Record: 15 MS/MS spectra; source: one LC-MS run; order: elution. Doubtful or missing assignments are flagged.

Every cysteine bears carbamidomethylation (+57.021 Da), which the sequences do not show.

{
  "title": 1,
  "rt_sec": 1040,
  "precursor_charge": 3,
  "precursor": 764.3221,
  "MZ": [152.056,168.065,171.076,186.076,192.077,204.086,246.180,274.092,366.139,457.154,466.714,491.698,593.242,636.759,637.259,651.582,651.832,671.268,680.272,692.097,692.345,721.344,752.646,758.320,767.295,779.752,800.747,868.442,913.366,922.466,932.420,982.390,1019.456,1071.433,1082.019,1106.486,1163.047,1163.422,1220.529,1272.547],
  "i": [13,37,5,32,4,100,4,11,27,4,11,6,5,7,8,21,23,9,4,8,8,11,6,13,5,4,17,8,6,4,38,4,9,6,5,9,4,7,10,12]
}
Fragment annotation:
| m/z | ion |
|---|---|
| 246.180 | y2 |
| 932.420 | y8 |
| 466.714 | y8 2+ |
| 1019.456 | y9 |
| 1106.486 | y10 |
| 1220.529 | y11 |
| 913.366 | b8 |
| 1071.433 | b10 |
| 593.242 | b11 2+ |
| 636.759 | b12 2+ |
| 680.272 | b13 2+ |
| 767.295 | b7-H2O |
| 982.390 | b9-H2O |
| 491.698 | b9-H2O 2+ |
| 671.268 | b13-H2O 2+ |
| 758.320 | precursor-H2O 3+ |
| 457.154 | internal PDED |
| 637.259 | b12 2+ M+1 |
Best candidate: DQHTDSTQSANSSPDEDTEVK
Match probability: 0.90
Neutral mass: 2289.944 Da

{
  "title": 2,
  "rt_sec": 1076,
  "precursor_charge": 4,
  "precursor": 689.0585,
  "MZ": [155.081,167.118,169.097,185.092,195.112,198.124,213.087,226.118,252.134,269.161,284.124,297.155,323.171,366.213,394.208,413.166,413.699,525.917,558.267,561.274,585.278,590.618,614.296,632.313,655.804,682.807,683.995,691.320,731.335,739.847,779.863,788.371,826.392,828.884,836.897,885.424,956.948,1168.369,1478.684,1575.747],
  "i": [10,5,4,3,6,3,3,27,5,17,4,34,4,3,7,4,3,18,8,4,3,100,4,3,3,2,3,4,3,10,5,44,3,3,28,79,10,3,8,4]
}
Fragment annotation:
| m/z | ion |
|---|---|
| 691.320 | y6 |
| 788.371 | y7 |
| 956.948 | y17 2+ |
| 213.087 | b2 |
| 284.124 | b3 |
| 413.166 | b4 |
| 185.092 | a2 |
Best candidate: DPAEGDGAQPEETPRDGDKPEETQGK
Match probability: 0.60
Neutral mass: 2752.205 Da

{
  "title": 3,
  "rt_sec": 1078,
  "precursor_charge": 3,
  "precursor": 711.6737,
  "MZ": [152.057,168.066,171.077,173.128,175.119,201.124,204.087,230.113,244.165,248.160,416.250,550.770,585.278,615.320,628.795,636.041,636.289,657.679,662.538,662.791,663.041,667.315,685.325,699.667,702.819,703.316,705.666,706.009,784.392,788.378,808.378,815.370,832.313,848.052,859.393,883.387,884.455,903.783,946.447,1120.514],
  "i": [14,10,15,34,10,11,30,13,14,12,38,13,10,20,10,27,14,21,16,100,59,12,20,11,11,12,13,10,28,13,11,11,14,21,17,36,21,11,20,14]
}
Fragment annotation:
| m/z | ion |
|---|---|
| 248.160 | y2 |
| 416.250 | y4 |
| 788.378 | y7 |
| 946.447 | y9 |
| 1120.514 | y11 |
| 685.325 | b6 |
| 784.392 | b7 |
| 550.770 | b10 2+ |
| 859.393 | b16 2+ |
| 667.315 | b6-H2O |
| 585.278 | b11-H2O 2+ |
| 628.795 | b12-H2O 2+ |
| 705.666 | precursor-H2O 3+ |
Best candidate: RNPETSVTQSSSAQDEPATK
Match probability: 0.90
Neutral mass: 2131.999 Da

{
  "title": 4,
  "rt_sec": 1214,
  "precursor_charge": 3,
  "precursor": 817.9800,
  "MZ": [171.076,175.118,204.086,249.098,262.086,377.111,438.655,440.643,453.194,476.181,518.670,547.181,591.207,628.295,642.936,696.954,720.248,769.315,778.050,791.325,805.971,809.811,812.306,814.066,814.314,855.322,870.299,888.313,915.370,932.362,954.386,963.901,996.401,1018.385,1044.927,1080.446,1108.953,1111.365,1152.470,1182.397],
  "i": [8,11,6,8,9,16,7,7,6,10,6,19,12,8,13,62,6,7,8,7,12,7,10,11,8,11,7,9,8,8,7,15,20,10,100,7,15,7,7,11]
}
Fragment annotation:
| m/z | ion |
|---|---|
| 175.118 | y1 |
| 453.194 | y3 |
| 855.322 | y6 |
| 1018.385 | y7 |
| 888.313 | b8 |
| 791.325 | y6-CH4SO |
| 954.386 | y7-CH4SO |
| 249.098 | b2-NH3 |
| 870.299 | b8-H2O |
| 812.306 | precursor-NH3 3+ |
Best candidate: QHMDSDSSPSSSSTYCNQMM(ox)R
Match probability: 0.45
Runners-up: QHMDSDSSPSSSSTYCNQM(ox)MR [0.45]
Neutral mass: 2450.918 Da

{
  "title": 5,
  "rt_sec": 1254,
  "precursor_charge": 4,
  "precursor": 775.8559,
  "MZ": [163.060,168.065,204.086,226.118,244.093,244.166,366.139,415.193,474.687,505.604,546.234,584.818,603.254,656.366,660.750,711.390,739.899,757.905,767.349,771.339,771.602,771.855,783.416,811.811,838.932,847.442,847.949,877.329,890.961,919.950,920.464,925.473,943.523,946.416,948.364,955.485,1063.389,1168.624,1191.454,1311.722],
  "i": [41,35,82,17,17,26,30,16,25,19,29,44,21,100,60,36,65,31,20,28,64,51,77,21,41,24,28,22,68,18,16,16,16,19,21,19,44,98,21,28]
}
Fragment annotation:
| m/z | ion |
|---|---|
| 244.166 | y2 |
| 943.523 | y9 |
| 1168.624 | y11 |
| 584.818 | y11 2+ |
| 711.390 | y14 2+ |
| 739.899 | y15 2+ |
| 783.416 | y16 2+ |
| 847.442 | y17 2+ |
| 890.961 | y18 2+ |
| 955.485 | y19 2+ |
| 415.193 | b3 |
| 546.234 | b4 |
| 603.254 | b5 |
| 877.329 | b7 |
| 948.364 | b8 |
| 474.687 | b8 2+ |
| 1063.389 | b9 |
| 1191.454 | b10 |
| 660.750 | b11 2+ |
| 811.811 | b14 2+ |
| 838.932 | y17-NH3 2+ |
| 771.602 | precursor-NH3 4+ |
| 226.118 | internal PQ |
| 244.093 | internal DQ |
| 771.855 | precursor-NH3 4+ M+1 |
| 847.949 | y17 2+ M+1 |
Best candidate: REEMGCNADQESQSGPGVPQTQGGEVKPK
Match probability: 0.99
Neutral mass: 3099.394 Da

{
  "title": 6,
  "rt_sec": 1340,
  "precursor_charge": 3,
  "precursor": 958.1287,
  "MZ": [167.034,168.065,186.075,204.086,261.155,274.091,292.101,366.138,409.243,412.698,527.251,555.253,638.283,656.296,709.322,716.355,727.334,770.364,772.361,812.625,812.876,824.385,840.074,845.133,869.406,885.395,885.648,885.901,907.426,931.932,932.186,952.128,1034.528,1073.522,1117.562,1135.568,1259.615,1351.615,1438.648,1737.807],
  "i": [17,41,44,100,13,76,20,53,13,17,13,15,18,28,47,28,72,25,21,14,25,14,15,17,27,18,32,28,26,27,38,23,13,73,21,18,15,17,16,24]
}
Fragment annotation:
| m/z | ion |
|---|---|
| 261.155 | y2 |
| 770.364 | y7 |
| 907.426 | y8 |
| 1351.615 | y13 |
| 1438.648 | y14 |
| 1737.807 | y17 |
| 869.406 | y17 2+ |
| 1073.522 | y21 2+ |
| 555.253 | b6 |
| 656.296 | b7 |
| 727.334 | b8 |
| 824.385 | b9 |
| 412.698 | b9 2+ |
| 1034.528 | b11 |
| 1135.568 | b12 |
| 638.283 | b7-H2O |
| 709.322 | b8-H2O |
| 1117.562 | b12-H2O |
| 952.128 | precursor-H2O 3+ |
| 409.243 | internal PPIT |
Best candidate: ATGSTHTAPPITPTTSGTSQAHSSFSTNK
Match probability: 0.90
Neutral mass: 2871.364 Da

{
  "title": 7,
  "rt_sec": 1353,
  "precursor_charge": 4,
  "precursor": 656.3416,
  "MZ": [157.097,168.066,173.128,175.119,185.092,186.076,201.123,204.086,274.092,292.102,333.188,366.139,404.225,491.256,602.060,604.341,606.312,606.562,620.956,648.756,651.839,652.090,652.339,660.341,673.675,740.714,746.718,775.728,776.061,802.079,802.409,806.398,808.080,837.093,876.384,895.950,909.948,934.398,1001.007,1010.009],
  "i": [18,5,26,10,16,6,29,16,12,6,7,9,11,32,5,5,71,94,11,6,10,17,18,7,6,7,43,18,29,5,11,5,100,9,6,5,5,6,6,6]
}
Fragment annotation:
| m/z | ion |
|---|---|
| 175.119 | y1 |
| 333.188 | y3 |
| 404.225 | y4 |
| 491.256 | y5 |
| 604.341 | y6 |
| 746.718 | y23 3+ |
| 775.728 | y24 3+ |
| 808.080 | y25 3+ |
| 606.312 | y25 4+ |
| 837.093 | y26 3+ |
| 201.123 | b2 |
| 1010.009 | b21 2+ |
| 673.675 | b21 3+ |
| 1001.007 | b21-H2O 2+ |
| 173.128 | a2 |
| 651.839 | precursor-H2O 4+ |
| 652.090 | precursor-NH3 4+ |
| 157.097 | internal SP-CO |
| 185.092 | internal SP |
| 606.562 | y25 4+ M+1 |
| 652.339 | precursor-NH3 4+ M+1 |
| 776.061 | y24 3+ M+1 |
Best candidate: LSPSPSSRVTVSRATSSSSGSLSATGR
Match probability: 0.90
Neutral mass: 2621.337 Da

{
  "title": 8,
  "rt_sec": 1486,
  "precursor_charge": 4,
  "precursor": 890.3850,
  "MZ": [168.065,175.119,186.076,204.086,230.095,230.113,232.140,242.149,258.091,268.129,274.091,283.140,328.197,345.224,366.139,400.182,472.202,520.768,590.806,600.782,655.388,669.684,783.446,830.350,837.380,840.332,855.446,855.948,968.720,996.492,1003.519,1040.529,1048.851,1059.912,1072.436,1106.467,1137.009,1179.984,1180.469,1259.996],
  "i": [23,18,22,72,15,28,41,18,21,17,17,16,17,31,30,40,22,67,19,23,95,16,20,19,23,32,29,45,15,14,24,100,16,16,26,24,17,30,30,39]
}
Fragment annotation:
| m/z | ion |
|---|---|
| 175.119 | y1 |
| 232.140 | y2 |
| 345.224 | y3 |
| 655.388 | y6 |
| 328.197 | y6 2+ |
| 783.446 | y7 |
| 1040.529 | y9 |
| 520.768 | y9 2+ |
| 600.782 | y10 2+ |
| 1106.467 | y30 3+ |
| 242.149 | b3 |
| 1179.984 | b23 2+ |
| 1259.996 | b24 2+ |
| 840.332 | b24 3+ |
| 968.720 | b27 3+ |
| 230.095 | internal PC-CO |
| 230.113 | internal TGA |
| 258.091 | internal PC |
Best candidate: GALPCECHPTGATGPHCSPEGGQCPCQPNVIGR
Match probability: 0.90
Neutral mass: 3557.511 Da

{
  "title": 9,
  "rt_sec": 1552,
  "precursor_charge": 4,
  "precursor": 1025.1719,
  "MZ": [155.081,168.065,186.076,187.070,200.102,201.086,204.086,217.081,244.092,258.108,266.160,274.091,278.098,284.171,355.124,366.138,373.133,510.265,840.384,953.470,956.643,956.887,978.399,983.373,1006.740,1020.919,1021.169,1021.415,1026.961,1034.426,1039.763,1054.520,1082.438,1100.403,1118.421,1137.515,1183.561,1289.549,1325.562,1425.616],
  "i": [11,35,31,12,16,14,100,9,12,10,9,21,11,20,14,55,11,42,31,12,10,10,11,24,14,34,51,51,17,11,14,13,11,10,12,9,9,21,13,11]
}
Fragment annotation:
| m/z | ion |
|---|---|
| 284.171 | y2 |
| 510.265 | y4 |
| 840.384 | y7 |
| 953.470 | y8 |
| 1054.520 | y9 |
| 1183.561 | y10 |
| 1289.549 | y22 2+ |
| 200.102 | b2 |
| 1118.421 | b10 |
| 266.160 | y2-H2O |
| 1100.403 | b10-H2O |
| 1082.438 | b20-H2O 2+ |
| 1020.919 | precursor-NH3 4+ |
| 355.124 | internal ENE-H2O |
| 373.133 | internal ENE |
| 1021.169 | precursor-NH3 4+ M+1 |
| 1021.415 | precursor-NH3 4+ M+2 |
Best candidate: QASEQENEDSMAEAPESNHPEDQETMETISQDPEHK
Match probability: 0.90
Neutral mass: 4096.658 Da

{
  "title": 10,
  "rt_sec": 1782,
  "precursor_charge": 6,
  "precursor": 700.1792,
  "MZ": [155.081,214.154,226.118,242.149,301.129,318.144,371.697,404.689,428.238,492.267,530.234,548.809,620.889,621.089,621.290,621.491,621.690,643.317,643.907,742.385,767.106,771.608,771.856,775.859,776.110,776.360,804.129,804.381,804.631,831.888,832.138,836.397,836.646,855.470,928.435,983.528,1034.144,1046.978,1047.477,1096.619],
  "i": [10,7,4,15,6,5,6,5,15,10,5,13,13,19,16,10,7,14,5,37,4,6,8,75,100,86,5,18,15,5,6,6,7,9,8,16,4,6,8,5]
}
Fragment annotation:
| m/z | ion |
|---|---|
| 1046.978 | y18 2+ |
| 928.435 | y24 3+ |
| 1034.144 | y27 3+ |
| 301.129 | b2 |
| 530.234 | b4 |
| 643.317 | b5 |
| 742.385 | b6 |
| 371.697 | b6 2+ |
| 855.470 | b7 |
| 428.238 | b7 2+ |
| 983.528 | b8 |
| 492.267 | b8 2+ |
| 1096.619 | b9 |
| 548.809 | b9 2+ |
| 836.397 | y7-H2O |
| 318.144 | internal PGY |
| 1047.477 | y18 2+ M+1 |
Best candidate: HYQTLVIQLPGYPQHQTVTTTEITHHGTCQDVNHNK
Match probability: 0.90
Neutral mass: 4195.032 Da

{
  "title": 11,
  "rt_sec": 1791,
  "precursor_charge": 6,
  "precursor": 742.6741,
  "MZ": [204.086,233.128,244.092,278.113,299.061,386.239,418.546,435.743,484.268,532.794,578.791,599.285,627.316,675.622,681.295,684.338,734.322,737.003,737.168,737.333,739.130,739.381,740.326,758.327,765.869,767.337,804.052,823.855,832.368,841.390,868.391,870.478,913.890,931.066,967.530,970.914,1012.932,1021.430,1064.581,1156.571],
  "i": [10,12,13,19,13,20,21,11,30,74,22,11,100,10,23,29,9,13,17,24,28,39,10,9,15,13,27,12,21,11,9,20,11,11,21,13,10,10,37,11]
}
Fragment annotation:
| m/z | ion |
|---|---|
| 386.239 | y4 |
| 1156.571 | y11 |
| 578.791 | y11 2+ |
| 627.316 | y12 2+ |
| 418.546 | y12 3+ |
| 684.338 | y13 2+ |
| 765.869 | y14 2+ |
| 804.052 | y22 3+ |
| 832.368 | b14 2+ |
| 913.890 | b15 2+ |
| 970.914 | b16 2+ |
| 1021.430 | b17 2+ |
| 681.295 | b17 3+ |
| 758.327 | b13-NH3 2+ |
| 823.855 | b14-NH3 2+ |
| 1012.932 | b17-NH3 2+ |
| 278.113 | internal YN |
Best candidate: QIHMVHKPDDDTDMYNTPYTYNAGLYNPPYSAQSHPAAK
Match probability: 0.60
Neutral mass: 4450.001 Da

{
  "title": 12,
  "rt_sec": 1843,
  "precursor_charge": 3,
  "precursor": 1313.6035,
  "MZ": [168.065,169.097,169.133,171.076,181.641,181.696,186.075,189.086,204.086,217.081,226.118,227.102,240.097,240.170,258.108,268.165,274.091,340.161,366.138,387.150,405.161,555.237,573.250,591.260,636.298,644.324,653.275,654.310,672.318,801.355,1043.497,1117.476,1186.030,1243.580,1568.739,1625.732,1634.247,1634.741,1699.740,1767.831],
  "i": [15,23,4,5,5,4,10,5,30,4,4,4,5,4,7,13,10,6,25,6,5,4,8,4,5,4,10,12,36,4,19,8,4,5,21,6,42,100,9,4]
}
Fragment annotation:
| m/z | ion |
|---|---|
| 591.260 | y5 |
| 1043.497 | y9 |
| 1243.580 | y11 |
| 1568.739 | y14 |
| 1634.247 | y29 2+ |
| 1767.831 | y32 2+ |
| 189.086 | b2 |
| 405.161 | b4 |
| 573.250 | b6 |
| 672.318 | b7 |
| 1186.030 | b22 2+ |
| 801.355 | y7-NH3 |
| 1625.732 | y29-NH3 2+ |
| 171.076 | b2-H2O |
| 258.108 | b3-H2O |
| 387.150 | b4-H2O |
| 555.237 | b6-H2O |
| 654.310 | b7-H2O |
| 644.324 | a7 |
| 268.165 | internal PAV |
| 340.161 | internal PQN |
| 653.275 | internal PPEEAE |
| 1634.741 | y29 2+ M+1 |
Best candidate: STSEPAVPPEEAEPHTEPEEQVPVEAEPQNIEDEAK
Match probability: 0.60
Neutral mass: 3937.789 Da

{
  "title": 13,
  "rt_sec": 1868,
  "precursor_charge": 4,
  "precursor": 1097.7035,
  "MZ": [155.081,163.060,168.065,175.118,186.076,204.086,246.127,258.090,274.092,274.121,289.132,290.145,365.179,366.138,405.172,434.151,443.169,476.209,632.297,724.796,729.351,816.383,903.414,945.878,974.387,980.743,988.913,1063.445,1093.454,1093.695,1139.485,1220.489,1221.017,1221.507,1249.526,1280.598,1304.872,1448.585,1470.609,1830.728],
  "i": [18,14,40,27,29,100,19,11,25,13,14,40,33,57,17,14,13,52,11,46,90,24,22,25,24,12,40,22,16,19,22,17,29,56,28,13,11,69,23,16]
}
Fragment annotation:
| m/z | ion |
|---|---|
| 175.118 | y1 |
| 290.145 | y2 |
| 405.172 | y3 |
| 476.209 | y4 |
| 632.297 | y6 |
| 729.351 | y7 |
| 365.179 | y7 2+ |
| 816.383 | y8 |
| 903.414 | y9 |
| 1063.445 | y10 |
| 1448.585 | y13 |
| 724.796 | y13 2+ |
| 945.878 | y17 2+ |
| 974.387 | y18 2+ |
| 274.121 | b2 |
| 434.151 | b3 |
| 988.913 | b16 2+ |
| 1139.485 | b19 2+ |
| 1221.017 | b20 2+ |
| 1249.526 | b21 2+ |
| 1470.609 | b25 2+ |
| 980.743 | b25 3+ |
| 1220.489 | b31 3+ |
| 1304.872 | b34 3+ |
| 246.127 | a2 |
| 1093.454 | precursor-NH3 4+ |
| 155.081 | internal PG |
| 258.090 | internal PC |
| 289.132 | internal CK |
| 443.169 | internal PGCQ |
Best candidate: CLCKPNFQGTHCELCAPGFYGPGCQPCQCSSPGVADDR
Match probability: 0.90
Neutral mass: 4386.785 Da

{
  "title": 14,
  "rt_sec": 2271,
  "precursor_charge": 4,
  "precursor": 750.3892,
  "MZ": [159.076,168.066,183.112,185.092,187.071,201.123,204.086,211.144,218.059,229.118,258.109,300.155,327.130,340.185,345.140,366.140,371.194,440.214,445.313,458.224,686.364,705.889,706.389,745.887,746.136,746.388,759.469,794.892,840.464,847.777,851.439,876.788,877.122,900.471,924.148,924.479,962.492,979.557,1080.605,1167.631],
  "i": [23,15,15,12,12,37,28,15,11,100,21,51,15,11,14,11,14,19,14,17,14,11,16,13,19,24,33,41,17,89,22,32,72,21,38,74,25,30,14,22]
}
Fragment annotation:
| m/z | ion |
|---|---|
| 445.313 | y4 |
| 759.469 | y8 |
| 979.557 | y10 |
| 1080.605 | y11 |
| 1167.631 | y12 |
| 686.364 | y14 2+ |
| 794.892 | y16 2+ |
| 851.439 | y17 2+ |
| 847.777 | y24 3+ |
| 876.788 | y25 3+ |
| 900.471 | y26 3+ |
| 924.148 | y27 3+ |
| 962.492 | y28 3+ |
| 229.118 | b2 |
| 300.155 | b3 |
| 371.194 | b4 |
| 458.224 | b5 |
| 705.889 | b13 2+ |
| 440.214 | b5-H2O |
| 201.123 | a2 |
| 745.887 | precursor-H2O 4+ |
| 746.136 | precursor-NH3 4+ |
| 159.076 | internal AS |
| 185.092 | internal SP |
| 187.071 | internal DA |
| 211.144 | internal PL |
| 218.059 | internal GC |
| 258.109 | internal DAA |
| 340.185 | internal PLE |
| 345.140 | internal DAAS |
| 706.389 | b13 2+ M+1 |
| 746.388 | precursor-NH3 4+ M+1 |
| 877.122 | y25 3+ M+1 |
| 924.479 | y27 3+ M+1 |
Best candidate: IDAASPLEKVCLIGCGFSTGYGSAVKVAK
Match probability: 0.90
Neutral mass: 2997.528 Da

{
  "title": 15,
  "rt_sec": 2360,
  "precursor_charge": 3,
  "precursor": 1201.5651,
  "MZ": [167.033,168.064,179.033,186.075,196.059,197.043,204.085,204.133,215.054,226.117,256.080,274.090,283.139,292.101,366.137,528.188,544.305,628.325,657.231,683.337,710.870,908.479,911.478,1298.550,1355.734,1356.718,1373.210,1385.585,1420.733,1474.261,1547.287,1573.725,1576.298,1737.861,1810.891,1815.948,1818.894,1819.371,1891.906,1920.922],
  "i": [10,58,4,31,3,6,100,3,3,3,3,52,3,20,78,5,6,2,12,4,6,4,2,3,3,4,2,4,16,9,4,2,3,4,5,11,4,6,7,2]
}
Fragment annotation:
| m/z | ion |
|---|---|
| 204.133 | y2 |
| 544.305 | y6 |
| 1298.550 | y13 |
| 1385.585 | y14 |
Best candidate: EGITGPPADSSKPIGPDDAIDALSSDFTCGSPTAAGK
Match probability: 0.60
Neutral mass: 3601.673 Da

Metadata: Digestion was done with trypsin. Peptide fragmentation: HCD.